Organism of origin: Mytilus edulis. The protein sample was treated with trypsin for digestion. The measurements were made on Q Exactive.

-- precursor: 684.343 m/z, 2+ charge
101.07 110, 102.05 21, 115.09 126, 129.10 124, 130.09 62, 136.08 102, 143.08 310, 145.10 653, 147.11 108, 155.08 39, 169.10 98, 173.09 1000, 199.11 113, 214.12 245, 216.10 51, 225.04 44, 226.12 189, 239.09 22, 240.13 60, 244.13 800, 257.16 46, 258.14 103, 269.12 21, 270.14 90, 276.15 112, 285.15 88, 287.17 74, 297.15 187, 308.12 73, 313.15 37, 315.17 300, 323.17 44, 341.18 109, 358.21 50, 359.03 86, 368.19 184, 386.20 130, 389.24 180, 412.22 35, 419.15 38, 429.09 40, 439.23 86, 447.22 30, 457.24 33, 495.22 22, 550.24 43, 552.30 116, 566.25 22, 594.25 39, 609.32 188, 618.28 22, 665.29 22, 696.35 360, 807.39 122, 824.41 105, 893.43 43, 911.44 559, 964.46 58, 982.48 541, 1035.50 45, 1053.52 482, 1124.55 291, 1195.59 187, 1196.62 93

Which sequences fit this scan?
TAAAAASQSGYLEK (firm)

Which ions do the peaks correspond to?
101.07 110 [immonium Q], 102.05 21 [immonium E], 115.09 126 [int AA-CO], 129.10 124 [y1-H2O], 130.09 62 [y1-NH3], 136.08 102 [immonium Y], 143.08 310 [int AA], 145.10 653 [a2], 147.11 108 [y1], 155.08 39 [b2-H2O], 169.10 98 [unknown], 173.09 1000 [b2], 199.11 113 [unknown], 214.12 245 [int AAA], 216.10 51 [int SQ], 225.04 44 [unknown], 226.12 189 [b3-H2O], 239.09 22 [unknown], 240.13 60 [unknown], 244.13 800 [b3], 257.16 46 [unknown], 258.14 103 [y2-H2O], 269.12 21 [unknown], 270.14 90 [unknown], 276.15 112 [y2], 285.15 88 [int AAAA], 287.17 74 [a4], 297.15 187 [b4-H2O], 308.12 73 [int SGY], 313.15 37 [unknown], 315.17 300 [b4], 323.17 44 [unknown], 341.18 109 [unknown], 358.21 50 [a5], 359.03 86 [unknown], 368.19 184 [b5-H2O], 386.20 130 [b5], 389.24 180 [y3], 412.22 35 [unknown], 419.15 38 [unknown], 429.09 40 [unknown], 439.23 86 [b6-H2O], 447.22 30 [y8-H2O^2+], 457.24 33 [b6], 495.22 22 [unknown], 550.24 43 [unknown], 552.30 116 [y4], 566.25 22 [unknown], 594.25 39 [unknown], 609.32 188 [y5], 618.28 22 [unknown], 665.29 22 [unknown], 696.35 360 [y6], 807.39 122 [y7-NH3], 824.41 105 [y7], 893.43 43 [y8-H2O], 911.44 559 [y8], 964.46 58 [y9-H2O], 982.48 541 [y9], 1035.50 45 [unknown], 1053.52 482 [y10], 1124.55 291 [y11], 1195.59 187 [y12], 1196.62 93 [unknown]

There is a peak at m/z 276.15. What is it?
The annotation at m/z 276.15 is y2, which stands for the last 2 residues (EK), charge 1+.